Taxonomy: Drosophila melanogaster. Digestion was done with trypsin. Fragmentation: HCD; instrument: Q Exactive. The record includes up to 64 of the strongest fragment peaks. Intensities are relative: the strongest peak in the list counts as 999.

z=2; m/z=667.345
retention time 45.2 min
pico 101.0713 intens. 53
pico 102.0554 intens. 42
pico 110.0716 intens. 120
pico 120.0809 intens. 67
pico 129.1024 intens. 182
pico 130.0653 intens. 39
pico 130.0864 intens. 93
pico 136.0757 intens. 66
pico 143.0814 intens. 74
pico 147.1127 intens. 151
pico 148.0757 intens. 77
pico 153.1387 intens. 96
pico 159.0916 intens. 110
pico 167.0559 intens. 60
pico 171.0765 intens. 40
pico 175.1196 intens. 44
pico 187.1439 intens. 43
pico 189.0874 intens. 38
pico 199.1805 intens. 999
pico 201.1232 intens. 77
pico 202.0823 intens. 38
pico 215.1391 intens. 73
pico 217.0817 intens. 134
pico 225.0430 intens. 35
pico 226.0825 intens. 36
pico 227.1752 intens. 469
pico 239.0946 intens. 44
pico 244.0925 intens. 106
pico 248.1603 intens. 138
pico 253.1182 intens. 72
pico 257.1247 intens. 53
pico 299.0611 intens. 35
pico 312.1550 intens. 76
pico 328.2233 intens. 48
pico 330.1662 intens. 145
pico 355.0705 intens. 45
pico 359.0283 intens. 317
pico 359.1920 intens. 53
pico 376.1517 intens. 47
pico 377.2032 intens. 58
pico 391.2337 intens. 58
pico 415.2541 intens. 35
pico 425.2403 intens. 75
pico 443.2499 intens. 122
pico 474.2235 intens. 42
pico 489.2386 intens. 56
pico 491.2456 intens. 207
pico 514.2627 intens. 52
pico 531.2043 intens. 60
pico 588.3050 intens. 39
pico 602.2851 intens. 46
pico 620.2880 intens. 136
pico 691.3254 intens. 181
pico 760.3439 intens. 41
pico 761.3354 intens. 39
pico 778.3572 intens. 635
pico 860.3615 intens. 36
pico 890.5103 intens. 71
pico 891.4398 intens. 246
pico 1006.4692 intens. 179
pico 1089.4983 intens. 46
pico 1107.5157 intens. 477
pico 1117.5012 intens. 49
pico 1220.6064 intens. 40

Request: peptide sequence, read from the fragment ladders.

A neutral mass of 1332.675 Da follows from the precursor at m/z 667.345 with charge 2+.

The y series is read from the C-terminus and starts from water plus a proton (19.018):
y1 147.1127: +128.0949 = K
y2 248.1603: +101.0476 = T
y3 377.2032: +129.0429 = E
y4 491.2456: +114.0424 = N
y5 620.2880: +129.0424 = E
y6 691.3254: +71.0374 = A
y7 778.3572: +87.0318 = S
y8 891.4398: +113.0826 = L/I
y9 1006.4692: +115.0294 = D
y10 1107.5157: +101.0465 = T
y11 1220.6064: +113.0907 = L/I
Taking the last y ion from MH+ leaves 113.08 = L/I

b ions in order from the N-terminus, measured from a proton (1.007):
b2 227.1752: +226.1679 = tentatively L/I + L/I
b3 328.2233: +101.0481 = T
b4 443.2499: +115.0266 = D

With a calculated mass of 1332.677 Da, LLTDISAENETK is the matched peptide. The masses do not tell L from I, so that choice is not read from the ladders.

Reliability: 0.99
Annotation:
ion	m/z
a2	199.1805
y7	778.3572
y10	1107.5157
b2	227.1752
y8	891.4398
y4	491.2456
y1-H2O	129.1024
y6	691.3254
y9	1006.4692
y1	147.1127
internal LTD	330.1662
y2	248.1603
y5	620.2880
internal TD	217.0817
b4	443.2499
internal EN	244.0925
y1-NH3	130.0864
internal IS	201.1232
internal LTD-H2O	312.1550
b4-H2O	425.2403
internal LT	215.1391
y3	377.2032
y3-H2O	359.1920
b3	328.2233
y10-H2O	1089.4983
internal LT-CO	187.1439
y4-NH3	474.2235
imm(E)	102.0554
y7-H2O	760.3439
y11	1220.6064
y7-NH3	761.3354
internal TD-CO	189.0874
internal EN-H2O	226.0825
a4	415.2541